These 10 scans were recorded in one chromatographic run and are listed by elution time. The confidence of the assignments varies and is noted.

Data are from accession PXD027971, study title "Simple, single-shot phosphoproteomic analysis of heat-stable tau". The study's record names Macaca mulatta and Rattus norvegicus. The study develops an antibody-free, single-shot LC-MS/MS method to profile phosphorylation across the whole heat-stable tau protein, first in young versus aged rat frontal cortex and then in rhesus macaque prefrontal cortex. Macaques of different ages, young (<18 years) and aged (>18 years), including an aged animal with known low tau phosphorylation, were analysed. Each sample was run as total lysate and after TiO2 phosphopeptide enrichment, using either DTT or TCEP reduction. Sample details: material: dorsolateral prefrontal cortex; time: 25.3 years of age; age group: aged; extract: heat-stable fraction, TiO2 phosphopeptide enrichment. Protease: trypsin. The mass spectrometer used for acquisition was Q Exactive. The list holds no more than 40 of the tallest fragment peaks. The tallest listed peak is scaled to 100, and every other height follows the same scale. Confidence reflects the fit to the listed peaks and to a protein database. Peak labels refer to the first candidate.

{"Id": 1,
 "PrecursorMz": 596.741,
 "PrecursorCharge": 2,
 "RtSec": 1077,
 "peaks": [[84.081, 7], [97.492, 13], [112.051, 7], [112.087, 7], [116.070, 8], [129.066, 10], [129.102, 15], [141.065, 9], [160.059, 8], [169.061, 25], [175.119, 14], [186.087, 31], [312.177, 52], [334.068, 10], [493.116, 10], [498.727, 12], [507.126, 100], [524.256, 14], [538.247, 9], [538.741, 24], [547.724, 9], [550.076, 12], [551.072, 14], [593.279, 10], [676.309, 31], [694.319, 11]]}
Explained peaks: 112.087 is imm R-NH3, 169.061 is b_2-NH3+, 175.119 is y_1+, 186.087 is b_2+, 312.177 is y_2+, 524.256 is y_4+, 593.279 is y_5-H3PO4+, 694.319 is y_6-H3PO4+
Leading candidate: GQSQTS(ph)PDHR - good, 95%
Mods: phosphorylation on S6

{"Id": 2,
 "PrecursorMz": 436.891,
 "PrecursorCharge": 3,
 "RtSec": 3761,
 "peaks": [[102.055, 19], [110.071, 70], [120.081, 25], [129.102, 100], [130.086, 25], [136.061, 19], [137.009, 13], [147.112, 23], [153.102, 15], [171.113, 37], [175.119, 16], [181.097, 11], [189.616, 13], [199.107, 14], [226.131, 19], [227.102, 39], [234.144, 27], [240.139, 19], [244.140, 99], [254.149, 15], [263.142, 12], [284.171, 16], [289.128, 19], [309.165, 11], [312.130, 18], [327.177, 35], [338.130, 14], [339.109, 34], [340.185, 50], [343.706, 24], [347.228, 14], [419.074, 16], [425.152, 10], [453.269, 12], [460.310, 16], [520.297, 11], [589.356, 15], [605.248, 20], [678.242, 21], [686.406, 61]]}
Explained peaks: 102.055 is imm E, 129.102 is y_1-H2O+, 130.086 is y_1-NH3+, 147.112 is y_1+, 226.131 is b_2-H2O+, 234.144 is y_2+, 244.140 is b_2+, 263.142 is b_5-H3PO4++, 312.130 is b_5++, 327.177 is b_3-H3PO4+, 340.185 is internal-PEL, 343.706 is y_6++, 347.228 is y_3+, 425.152 is b_3+, 453.269 is internal-PELI, 460.310 is y_4+, 589.356 is y_5+, 605.248 is b_5-H2O+, 686.406 is y_6+
Leading candidate: RST(ph)PTPELISK - fair, 80%; alternatively RS(ph)TPTPELISK - speculative, 15%

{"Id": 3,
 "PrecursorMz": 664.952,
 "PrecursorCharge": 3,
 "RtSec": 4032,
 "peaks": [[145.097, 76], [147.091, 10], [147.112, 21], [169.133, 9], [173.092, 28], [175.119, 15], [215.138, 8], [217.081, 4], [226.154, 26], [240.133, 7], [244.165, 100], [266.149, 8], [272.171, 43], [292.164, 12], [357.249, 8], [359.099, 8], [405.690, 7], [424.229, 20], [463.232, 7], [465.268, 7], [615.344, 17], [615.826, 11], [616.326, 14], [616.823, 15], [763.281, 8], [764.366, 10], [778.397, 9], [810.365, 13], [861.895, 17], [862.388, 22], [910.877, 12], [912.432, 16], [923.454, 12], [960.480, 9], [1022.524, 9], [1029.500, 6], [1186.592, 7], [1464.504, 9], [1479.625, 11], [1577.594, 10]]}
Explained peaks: 145.097 is a_2+, 147.112 is y_1+, 173.092 is b_2+, 217.081 is internal-SE, 226.154 is y_2-H2O+, 244.165 is y_2+, 357.249 is y_3+, 778.397 is y_6+, 861.895 is y_15-H3PO4++, 862.388 is b_8+, 910.877 is y_15++
Leading candidate: TASETRSEGS(ph)EYEEIPK - good, 85%
Mods: phosphorylation on S10

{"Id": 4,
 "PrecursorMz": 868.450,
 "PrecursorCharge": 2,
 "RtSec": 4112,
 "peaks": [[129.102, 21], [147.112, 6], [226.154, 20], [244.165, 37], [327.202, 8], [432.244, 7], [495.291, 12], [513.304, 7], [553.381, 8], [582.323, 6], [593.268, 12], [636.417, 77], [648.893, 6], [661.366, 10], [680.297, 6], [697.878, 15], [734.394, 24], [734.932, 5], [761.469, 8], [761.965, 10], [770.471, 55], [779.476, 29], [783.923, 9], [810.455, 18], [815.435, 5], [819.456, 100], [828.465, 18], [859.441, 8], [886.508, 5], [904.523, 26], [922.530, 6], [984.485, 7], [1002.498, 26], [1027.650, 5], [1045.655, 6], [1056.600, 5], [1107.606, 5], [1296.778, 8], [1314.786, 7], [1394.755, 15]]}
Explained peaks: 129.102 is y_1-H2O+, 147.112 is y_1+, 226.154 is y_2-H2O+, 244.165 is y_2+, 327.202 is y_3-H3PO4+, 495.291 is y_5-H3PO4+, 553.381 is b_5+, 582.323 is y_6-H3PO4+, 593.268 is y_5+, 636.417 is b_6-H3PO4+, 680.297 is y_6+, 697.878 is b_13-H3PO4++, 734.394 is b_6+, 819.456 is prec-H3PO4++, 859.441 is prec-H2O++, 904.523 is y_9-H3PO4+, 984.485 is y_9-H2O+, 1002.498 is y_9+, 1045.655 is b_10-H3PO4+, 1056.600 is b_9+, 1394.755 is b_13-H3PO4+
Leading candidate: VAIIRT(ph)PPKSPAT(ph)PK - good, 95%
Mods: phosphorylation on T6 and phosphorylation on T13

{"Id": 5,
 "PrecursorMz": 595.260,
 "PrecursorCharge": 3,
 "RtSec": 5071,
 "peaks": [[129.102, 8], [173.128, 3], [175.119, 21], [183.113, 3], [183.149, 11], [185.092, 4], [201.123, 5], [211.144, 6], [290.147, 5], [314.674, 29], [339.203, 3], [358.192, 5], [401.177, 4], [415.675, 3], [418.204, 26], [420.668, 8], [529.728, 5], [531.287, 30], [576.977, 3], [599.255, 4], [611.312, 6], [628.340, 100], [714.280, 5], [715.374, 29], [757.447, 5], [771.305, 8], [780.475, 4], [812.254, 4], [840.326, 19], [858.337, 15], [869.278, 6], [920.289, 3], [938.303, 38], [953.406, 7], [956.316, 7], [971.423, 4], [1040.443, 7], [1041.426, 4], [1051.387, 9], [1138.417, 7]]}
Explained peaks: 173.128 is internal-SL-CO, 175.119 is y_1+, 183.113 is internal-SL-H2O, 183.149 is internal-PL-CO, 185.092 is internal-PS, 201.123 is internal-SL, 211.144 is internal-PL, 290.147 is y_2+, 314.674 is y_5++, 339.203 is internal-PLQ, 358.192 is y_6++, 401.177 is y_3-NH3+, 418.204 is y_3+, 529.728 is b_11-H3PO4++, 531.287 is y_4+, 599.255 is b_6-H3PO4+, 611.312 is y_5-NH3+, 628.340 is y_5+, 714.280 is b_7-H3PO4+, 715.374 is y_6+, 771.305 is b_8-H3PO4+, 812.254 is b_7+, 858.337 is b_9-H3PO4+, 869.278 is b_8+, 938.303 is b_9-H2O+, 956.316 is b_9+, 971.423 is b_10-H3PO4+, 1051.387 is b_10-H2O+, 1138.417 is b_11-H2O+
Leading candidate: (pyro)-QPS(ph)PSHDGSLSPLQDR - fair, 75%; alternatively (pyro)-QPSPS(ph)HDGSLSPLQDR - speculative, 25%

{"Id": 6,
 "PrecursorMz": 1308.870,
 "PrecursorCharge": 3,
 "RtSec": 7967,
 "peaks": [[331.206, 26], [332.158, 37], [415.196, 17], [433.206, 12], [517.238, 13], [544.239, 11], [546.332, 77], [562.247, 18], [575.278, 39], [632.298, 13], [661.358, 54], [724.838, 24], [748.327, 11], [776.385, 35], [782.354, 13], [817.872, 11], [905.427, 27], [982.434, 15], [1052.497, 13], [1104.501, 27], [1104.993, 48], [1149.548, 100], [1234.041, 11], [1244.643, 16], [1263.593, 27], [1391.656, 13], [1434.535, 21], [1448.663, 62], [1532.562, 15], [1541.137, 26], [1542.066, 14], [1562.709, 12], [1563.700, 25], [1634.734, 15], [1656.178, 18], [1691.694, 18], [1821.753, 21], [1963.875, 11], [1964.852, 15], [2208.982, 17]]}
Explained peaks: 331.206 is y_3+, 332.158 is internal-PYA, 433.206 is internal-PYAT, 517.238 is b_5+, 546.332 is y_5+, 562.247 is internal-PYATE, 575.278 is y_10++, 632.298 is y_11++, 661.358 is y_6+, 724.838 is y_14++, 748.327 is internal-PYATEW, 776.385 is y_7+, 905.427 is y_8+, 982.434 is y_20++, 1052.497 is y_9+, 1104.501 is y_22++, 1104.993 is y_22++ iso1, 1149.548 is y_10+, 1263.593 is y_11+, 1391.656 is y_13+, 1448.663 is y_14+, 1562.709 is y_15+, 1963.875 is y_20+
Leading candidate: GQPYATEWS(ph)DDESGNPFGGSEANGGANPFEDDSKGVR - tentative, 40%; alternatively GQPYATEWSDDES(ph)GNPFGGSEANGGANPFEDDSKGVR - speculative, 35%; alternatively GQPYAT(ph)EWSDDESGNPFGGSEANGGANPFEDDSKGVR - speculative, 10%
Protein's organism: Macaca mulatta

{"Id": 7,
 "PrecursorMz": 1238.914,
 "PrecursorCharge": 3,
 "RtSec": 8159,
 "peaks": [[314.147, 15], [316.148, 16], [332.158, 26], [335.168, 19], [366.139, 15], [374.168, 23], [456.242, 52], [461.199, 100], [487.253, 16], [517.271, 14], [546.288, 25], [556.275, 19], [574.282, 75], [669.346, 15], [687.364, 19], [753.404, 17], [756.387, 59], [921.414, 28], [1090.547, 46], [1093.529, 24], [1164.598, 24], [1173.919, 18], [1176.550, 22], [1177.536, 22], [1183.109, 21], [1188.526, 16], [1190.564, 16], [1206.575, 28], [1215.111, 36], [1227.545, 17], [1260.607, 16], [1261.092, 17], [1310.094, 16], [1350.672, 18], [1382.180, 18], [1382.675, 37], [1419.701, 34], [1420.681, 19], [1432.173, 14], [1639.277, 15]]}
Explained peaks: 314.147 is b_3-H2O+, 332.158 is b_3+, 374.168 is internal-PFE, 456.242 is y_4+, 461.199 is b_4+, 487.253 is internal-PFEI, 546.288 is a_5+, 556.275 is b_5-H2O+, 574.282 is b_5+, 687.364 is b_6+, 753.404 is y_7+, 756.387 is b_7-H3PO4+, 1177.536 is y_32+++, 1183.109 is y_23-CH4SO++, 1188.526 is b_11-H3PO4+, 1206.575 is y_23-NH3++, 1215.111 is y_23++, 1382.180 is y_27-H3PO4++, 1382.675 is y_27-H3PO4++ iso1, 1419.701 is y_14+
Leading candidate: SPFEIIS(ph)PPAS(ph)PPEM(ox)VGQRVPSAPGQESPIPDPK - good, 90%
Mods: phosphorylation on S7, phosphorylation on S11 and oxidation on M15

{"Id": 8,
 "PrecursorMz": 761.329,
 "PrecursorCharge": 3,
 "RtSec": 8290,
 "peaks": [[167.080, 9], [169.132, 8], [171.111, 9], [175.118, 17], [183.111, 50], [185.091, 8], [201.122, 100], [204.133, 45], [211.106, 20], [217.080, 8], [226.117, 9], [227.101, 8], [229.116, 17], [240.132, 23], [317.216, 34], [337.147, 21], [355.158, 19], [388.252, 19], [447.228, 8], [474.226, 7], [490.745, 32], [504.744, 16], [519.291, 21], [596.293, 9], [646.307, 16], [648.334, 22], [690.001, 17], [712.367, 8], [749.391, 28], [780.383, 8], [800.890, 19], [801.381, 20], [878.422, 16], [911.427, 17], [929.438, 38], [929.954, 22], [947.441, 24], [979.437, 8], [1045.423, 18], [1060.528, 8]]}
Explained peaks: 171.111 is internal-LG, 201.122 is a_2+, 204.133 is y_2+, 211.106 is b_2-H2O+, 229.116 is b_2+, 317.216 is y_3+, 355.158 is b_4-H2O+, 388.252 is y_4+, 474.226 is y_9-H3PO4++, 519.291 is y_5+, 648.334 is y_6+, 878.422 is y_8+, 929.438 is b_9-H3PO4+, 947.441 is y_9-H3PO4+, 1045.423 is y_9+, 1060.528 is y_10-H3PO4+
Leading candidate: EVGSLKDMS(ph)PLS(ph)ETEMALGK - good, 85%; alternatively EVGS(ph)LKDMSPLS(ph)ETEMALGK - speculative, 15%
Mods: phosphorylation on S9 and phosphorylation on S12

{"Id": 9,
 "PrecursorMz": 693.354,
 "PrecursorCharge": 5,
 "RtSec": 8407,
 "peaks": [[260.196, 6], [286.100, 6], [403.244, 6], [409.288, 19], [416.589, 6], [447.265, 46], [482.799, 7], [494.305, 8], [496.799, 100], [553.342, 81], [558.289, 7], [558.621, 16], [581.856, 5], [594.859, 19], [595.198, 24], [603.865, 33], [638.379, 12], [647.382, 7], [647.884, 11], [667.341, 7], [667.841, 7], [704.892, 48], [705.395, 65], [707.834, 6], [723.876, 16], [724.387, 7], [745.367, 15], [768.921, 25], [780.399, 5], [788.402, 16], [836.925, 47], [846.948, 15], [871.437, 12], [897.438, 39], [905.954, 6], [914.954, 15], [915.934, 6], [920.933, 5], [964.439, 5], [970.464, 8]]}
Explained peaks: 260.196 is y_2+, 447.265 is b_8++, 494.305 is y_4+, 496.799 is b_9++, 553.342 is b_10++, 558.289 is y_14+++, 594.859 is b_11-H2O++, 603.865 is b_11++, 638.379 is b_12-H2O++, 647.382 is b_12++, 647.884 is b_12++ iso1, 667.341 is y_11++, 667.841 is y_11++ iso1, 704.892 is b_13++, 705.395 is y_6+, 723.876 is y_12++, 768.921 is b_14++, 788.402 is y_13++, 836.925 is y_14++, 846.948 is b_16-H3PO4++, 871.437 is y_15-H3PO4++, 914.954 is y_16-H3PO4++
Leading candidate: RRPTPATLVLTSDQSS(ph)PEIDEDRIPNPHLK - firm, 98%
Mods: phosphorylation on S16
Protein's organism: Macaca mulatta

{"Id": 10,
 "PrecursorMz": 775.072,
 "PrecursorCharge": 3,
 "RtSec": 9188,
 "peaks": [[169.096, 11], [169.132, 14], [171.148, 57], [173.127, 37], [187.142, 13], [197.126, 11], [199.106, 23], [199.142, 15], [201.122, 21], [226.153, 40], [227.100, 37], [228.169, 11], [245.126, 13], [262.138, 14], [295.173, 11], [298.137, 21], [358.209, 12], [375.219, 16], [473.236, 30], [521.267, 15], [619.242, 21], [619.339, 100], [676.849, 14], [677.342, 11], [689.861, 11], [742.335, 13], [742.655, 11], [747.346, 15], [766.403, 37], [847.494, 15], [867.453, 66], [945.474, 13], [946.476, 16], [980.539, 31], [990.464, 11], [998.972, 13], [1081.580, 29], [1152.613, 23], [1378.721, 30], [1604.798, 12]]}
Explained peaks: 171.148 is a_2+, 199.106 is internal-PE-CO, 199.142 is b_2+, 226.153 is internal-KP, 227.100 is internal-PE, 228.169 is internal-VK, 245.126 is internal-FP, 262.138 is y_2+, 298.137 is internal-PEA, 358.209 is internal-PFL, 375.219 is y_3+, 473.236 is b_8++, 619.242 is internal-PKS(ph)PE, 619.339 is y_5+, 689.861 is y_12++, 766.403 is y_6+, 847.494 is b_8-H3PO4+, 867.453 is y_7+, 945.474 is b_8+, 946.476 is b_8+ iso1, 980.539 is y_8+, 990.464 is y_17-NH3++, 998.972 is y_17++, 1081.580 is y_9+, 1152.613 is y_10+, 1378.721 is y_12+, 1604.798 is y_14+
Leading candidate: VVKPKS(ph)PEPEATLTFPFLDK - firm, 99%
Mods: phosphorylation on S6